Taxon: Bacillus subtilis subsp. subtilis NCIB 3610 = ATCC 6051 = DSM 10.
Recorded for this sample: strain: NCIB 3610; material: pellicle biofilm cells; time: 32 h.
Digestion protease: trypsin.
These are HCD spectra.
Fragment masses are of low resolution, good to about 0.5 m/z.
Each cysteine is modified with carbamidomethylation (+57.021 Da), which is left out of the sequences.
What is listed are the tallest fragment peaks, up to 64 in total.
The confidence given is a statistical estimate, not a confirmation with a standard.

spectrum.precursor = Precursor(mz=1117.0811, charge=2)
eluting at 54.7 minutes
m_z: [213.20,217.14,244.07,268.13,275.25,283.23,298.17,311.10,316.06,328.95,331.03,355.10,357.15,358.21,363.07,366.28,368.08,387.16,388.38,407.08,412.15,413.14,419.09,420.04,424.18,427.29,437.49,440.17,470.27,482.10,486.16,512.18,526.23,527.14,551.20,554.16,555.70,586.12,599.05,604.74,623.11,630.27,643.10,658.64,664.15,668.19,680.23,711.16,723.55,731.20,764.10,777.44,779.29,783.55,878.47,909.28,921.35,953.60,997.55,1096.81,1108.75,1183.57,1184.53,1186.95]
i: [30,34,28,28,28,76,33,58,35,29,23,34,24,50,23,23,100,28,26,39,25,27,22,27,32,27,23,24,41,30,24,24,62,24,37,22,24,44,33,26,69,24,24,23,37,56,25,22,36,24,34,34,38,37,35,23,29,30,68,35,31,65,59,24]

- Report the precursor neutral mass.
  2232.148 Da, from (m/z − 1.00728) × 2.

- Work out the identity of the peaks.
  * 275.25 = y2+ +KK
* 630.27 = y5+ +QNI
* 777.44 = y6+ +F
* 997.55 = y8+ +GY
* 1183.57 = y10+ +SV
* 783.55 = y14++
* 311.10 = b2+ +FY
* 368.08 = b3+ +G
* 554.16 = b4+ +W
* 668.19 = b5+ +N
* 283.23 = a2+
* 526.23 = a4+
* 1184.53 = y10+ iso1

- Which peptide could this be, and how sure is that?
  FYGWNPATLSVGYFQNIKK
Est. probability: 0.99